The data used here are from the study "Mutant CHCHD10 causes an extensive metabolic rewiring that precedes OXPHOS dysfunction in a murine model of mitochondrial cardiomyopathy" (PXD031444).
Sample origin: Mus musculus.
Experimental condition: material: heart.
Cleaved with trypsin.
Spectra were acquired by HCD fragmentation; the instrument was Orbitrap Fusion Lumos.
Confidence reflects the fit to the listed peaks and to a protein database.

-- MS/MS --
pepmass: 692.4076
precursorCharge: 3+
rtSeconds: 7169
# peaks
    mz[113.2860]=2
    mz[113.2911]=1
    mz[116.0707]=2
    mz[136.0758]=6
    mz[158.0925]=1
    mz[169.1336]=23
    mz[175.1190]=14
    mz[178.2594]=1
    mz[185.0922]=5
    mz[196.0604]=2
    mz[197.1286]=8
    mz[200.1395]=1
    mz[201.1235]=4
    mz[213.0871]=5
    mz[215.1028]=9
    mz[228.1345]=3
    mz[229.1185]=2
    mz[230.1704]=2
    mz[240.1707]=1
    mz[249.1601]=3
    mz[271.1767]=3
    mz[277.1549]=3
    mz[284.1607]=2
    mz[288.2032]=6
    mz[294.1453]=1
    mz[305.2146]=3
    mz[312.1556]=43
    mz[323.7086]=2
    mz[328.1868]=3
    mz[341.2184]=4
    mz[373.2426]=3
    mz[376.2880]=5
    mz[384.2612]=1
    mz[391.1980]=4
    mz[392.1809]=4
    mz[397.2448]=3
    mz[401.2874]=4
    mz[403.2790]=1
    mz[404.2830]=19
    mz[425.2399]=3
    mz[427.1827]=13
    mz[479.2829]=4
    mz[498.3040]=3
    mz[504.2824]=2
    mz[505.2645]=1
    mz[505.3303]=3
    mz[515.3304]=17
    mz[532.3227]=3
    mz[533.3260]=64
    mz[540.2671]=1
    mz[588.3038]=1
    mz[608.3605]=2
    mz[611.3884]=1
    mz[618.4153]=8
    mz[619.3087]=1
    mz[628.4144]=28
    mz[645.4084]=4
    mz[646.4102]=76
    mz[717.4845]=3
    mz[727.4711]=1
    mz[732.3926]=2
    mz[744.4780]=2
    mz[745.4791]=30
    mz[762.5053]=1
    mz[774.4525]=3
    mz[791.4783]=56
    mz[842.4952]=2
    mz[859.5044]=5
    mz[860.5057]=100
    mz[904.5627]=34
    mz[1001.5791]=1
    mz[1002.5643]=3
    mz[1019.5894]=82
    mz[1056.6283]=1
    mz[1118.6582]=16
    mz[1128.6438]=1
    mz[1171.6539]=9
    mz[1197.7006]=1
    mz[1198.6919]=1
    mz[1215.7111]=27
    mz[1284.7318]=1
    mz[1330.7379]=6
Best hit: (+304.21)-VEIVDPVDIYLNLLR
Assignment confidence: 99%
Other candidates: none in contention
PTMs: a TMTpro tag on the N-terminus
Cleavages seen: 14 of 14
Protein's organism: Mus musculus
Measured neutral mass: 2074.201 Da
Peak identities: 860.5057 = b5 | 1019.5894 = y8 | 646.4102 = b3 | 533.3260 = b2 | 791.4783 = y6 | 312.1556 = int. VDP | 904.5627 = y7 | 745.4791 = b4 | 628.4144 = y5 | 1215.7111 = y10 | 169.1336 = int. PV-CO | 404.2830 = b1 | 515.3304 = y4 | 1118.6582 = y9 | 175.1190 = y1 | 427.1827 = int. DPVD | 1171.6539 = b8 | 215.1028 = int. VD | 618.4153 = a3 | 197.1286 = int. PV | 1330.7379 = y11 | 136.0758 = immonium Y | 288.2032 = y2 | 185.0922 = int. DP-CO | 376.2880 = a1 | 213.0871 = int. DP | 391.1980 = int. YLN | 201.1235 = int. DI-CO | 401.2874 = y3 | 341.2184 = int. LNL | 392.1809 = int. DIY | 328.1868 = int. IVD | 498.3040 = y4-NH3 | 425.2399 = int. IVDP | 228.1345 = int. LN | 249.1601 = int. IY-CO | 1002.5643 = y8-NH3 | 505.3303 = a2 | 271.1767 = y2-NH3 | 774.4525 = y6-NH3 | 717.4845 = a4 | 305.2146 = intact tag | 277.1549 = int. IY | 504.2824 = int. IYLN | 842.4952 = b5-H2O | 608.3605 = y10++ | 229.1185 = int. DI | 505.2645 = int. DIYL | 611.3884 = y5-NH3 | 588.3038 = int. PVDIY | 384.2612 = y3-NH3 | 1001.5791 = y8-H2O | 158.0925 = y1-NH3 | 1198.6919 = y10-NH3 | 1197.7006 = y10-H2O | 200.1395 = int. LN-CO | 1056.6283 = b7 | 727.4711 = b4-H2O | 1284.7318 = b9